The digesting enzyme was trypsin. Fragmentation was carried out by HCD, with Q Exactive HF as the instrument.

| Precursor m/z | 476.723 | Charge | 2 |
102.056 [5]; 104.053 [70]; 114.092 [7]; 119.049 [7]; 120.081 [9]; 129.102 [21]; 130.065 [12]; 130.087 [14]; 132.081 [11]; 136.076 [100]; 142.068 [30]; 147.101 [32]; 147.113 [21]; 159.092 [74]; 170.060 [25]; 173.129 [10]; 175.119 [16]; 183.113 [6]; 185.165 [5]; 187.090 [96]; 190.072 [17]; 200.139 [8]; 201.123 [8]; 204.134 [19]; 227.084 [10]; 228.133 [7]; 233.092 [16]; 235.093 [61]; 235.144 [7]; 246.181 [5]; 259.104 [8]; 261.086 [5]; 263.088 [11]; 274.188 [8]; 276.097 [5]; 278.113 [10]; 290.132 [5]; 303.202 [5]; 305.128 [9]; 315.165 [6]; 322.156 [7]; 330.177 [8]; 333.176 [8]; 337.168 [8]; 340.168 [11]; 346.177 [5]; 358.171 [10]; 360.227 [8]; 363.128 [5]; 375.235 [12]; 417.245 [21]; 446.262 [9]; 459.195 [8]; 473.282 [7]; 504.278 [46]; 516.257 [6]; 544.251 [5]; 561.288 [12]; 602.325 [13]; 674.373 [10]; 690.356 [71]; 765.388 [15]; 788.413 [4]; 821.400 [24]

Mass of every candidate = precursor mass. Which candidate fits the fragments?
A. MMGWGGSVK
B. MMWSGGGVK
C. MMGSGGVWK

MMWSGGGVK, labeled B. b and y ions with a match: 5 for A, 9 for B and 4 for C.

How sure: 0.99
Peak assignments: immonium M at 104.053 | y(1)-18 at 129.102 | y(1)-17 at 130.087 | y(1) at 147.113 | immonium W at 159.092 | a(2) at 235.093 | y(2) at 246.181 | internal SGGG at 259.104 | b(2) at 263.088 | y(3) at 303.202 | y(7)-17^2+ at 337.168 | y(4) at 360.227 | y(5) at 417.245 | y(6) at 504.278 | y(7) at 690.356 | y(8) at 821.400